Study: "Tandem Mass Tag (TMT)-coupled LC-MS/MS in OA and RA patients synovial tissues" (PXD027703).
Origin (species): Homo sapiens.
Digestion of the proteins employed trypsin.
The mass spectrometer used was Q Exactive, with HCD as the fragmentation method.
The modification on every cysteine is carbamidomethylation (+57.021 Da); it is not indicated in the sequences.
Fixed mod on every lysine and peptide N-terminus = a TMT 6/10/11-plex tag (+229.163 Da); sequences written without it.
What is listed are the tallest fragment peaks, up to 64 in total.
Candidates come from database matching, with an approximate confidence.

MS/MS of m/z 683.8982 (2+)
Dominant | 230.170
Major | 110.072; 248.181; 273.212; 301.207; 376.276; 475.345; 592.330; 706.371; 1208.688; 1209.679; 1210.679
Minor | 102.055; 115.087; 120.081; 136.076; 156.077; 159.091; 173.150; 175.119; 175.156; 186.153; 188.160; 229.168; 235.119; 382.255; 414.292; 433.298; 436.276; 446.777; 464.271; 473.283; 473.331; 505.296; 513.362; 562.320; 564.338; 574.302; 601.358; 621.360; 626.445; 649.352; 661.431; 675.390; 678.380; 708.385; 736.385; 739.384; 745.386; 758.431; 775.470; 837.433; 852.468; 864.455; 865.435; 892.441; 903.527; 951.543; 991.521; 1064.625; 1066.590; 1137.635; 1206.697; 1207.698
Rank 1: AYQNWVK (99%)
Modifications: only the fixed ones; Error: +0.6 ppm; Bond coverage: 6 of 6; Order taken from the database: none
Matched peaks: Y immonium = 136.08, W immonium = 159.09, tag ion = 230.17, a1 = 273.21, b1 = 301.21, y1 = 376.28, a2 = 436.28, b2 = 464.27, y2 = 475.35, a3 = 564.34, b3 = 592.33, parent-17(2+) = 675.39, a4 = 678.38, b4 = 706.37, y4 = 775.47, y5 = 903.53, b6 = 991.52, y6 = 1066.59